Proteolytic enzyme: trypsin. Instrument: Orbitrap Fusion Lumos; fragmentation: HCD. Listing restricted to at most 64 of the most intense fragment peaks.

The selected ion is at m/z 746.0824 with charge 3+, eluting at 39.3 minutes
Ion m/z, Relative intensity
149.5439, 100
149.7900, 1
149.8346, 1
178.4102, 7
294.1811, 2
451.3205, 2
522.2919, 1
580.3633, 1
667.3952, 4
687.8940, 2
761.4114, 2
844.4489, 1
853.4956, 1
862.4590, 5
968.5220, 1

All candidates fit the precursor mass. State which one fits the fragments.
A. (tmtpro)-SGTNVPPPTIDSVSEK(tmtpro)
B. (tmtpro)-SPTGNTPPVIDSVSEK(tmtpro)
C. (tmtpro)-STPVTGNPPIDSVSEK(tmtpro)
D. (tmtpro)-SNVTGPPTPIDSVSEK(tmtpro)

(tmtpro)-SPTGNTPPVIDSVSEK(tmtpro), candidate B.

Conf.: 90%
Peak identities:
  451.32 y1
  580.36 y2
  667.40 y3
  853.50 y5
  968.52 y6
  687.89 y10^2
  761.41 b5
  862.46 b6
  844.45 b6-18